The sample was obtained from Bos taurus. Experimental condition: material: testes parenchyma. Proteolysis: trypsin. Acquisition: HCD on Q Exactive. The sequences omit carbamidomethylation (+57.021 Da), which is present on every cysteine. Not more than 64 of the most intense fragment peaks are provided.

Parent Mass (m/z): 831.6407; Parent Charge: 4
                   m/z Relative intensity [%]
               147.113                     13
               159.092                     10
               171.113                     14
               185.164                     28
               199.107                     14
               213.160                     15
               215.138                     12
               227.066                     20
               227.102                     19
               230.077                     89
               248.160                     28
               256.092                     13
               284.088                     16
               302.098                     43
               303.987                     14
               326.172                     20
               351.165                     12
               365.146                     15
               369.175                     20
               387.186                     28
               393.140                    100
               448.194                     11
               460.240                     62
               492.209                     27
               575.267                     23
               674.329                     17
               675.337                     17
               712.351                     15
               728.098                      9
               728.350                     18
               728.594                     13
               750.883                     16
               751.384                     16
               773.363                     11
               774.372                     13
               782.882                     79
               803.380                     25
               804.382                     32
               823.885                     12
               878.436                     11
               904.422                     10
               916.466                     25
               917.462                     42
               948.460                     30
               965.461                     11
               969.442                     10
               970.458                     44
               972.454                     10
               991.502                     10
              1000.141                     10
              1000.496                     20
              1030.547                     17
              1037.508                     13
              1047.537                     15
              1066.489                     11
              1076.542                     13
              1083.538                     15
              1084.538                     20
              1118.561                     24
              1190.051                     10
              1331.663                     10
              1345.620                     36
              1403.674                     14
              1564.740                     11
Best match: EDGLPTGYLFVWHEDPPAHLFEHM(ox)DLNK (prob. 90%)
Modifications: oxidation on M24; Calculated mass: 3322.5393 Da; Precursor error: -1.7 ppm; Explained intensity: 24%; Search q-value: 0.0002; Stretches of unproven order: E1-G3, P5-T6, G7-V11, W12-D15, P16-E22, H23-N27
Annotation:
147.113,y1+
159.092,immonium W
227.066,b2-H2O+
284.088,b3-H2O+
302.098,b3+
387.186,y6++
750.883,y13-CH4SO++
751.384,y13-CH4SO++ 13C
773.363,y6+
774.372,y13-NH3++
782.882,y13++
904.422,y22+++
970.458,y24+++
1066.489,y17++
1564.740,y13+
Looks chimeric with: DNYVPEVSALDQEIIEVDPDTK/3 at m/z 830.41, with b2+ 230.077, y2+ 248.160, b3+ 393.140, y4+ 460.240, b4+ 492.209, y5+ 575.267, y7+ 803.380, y8+ 916.466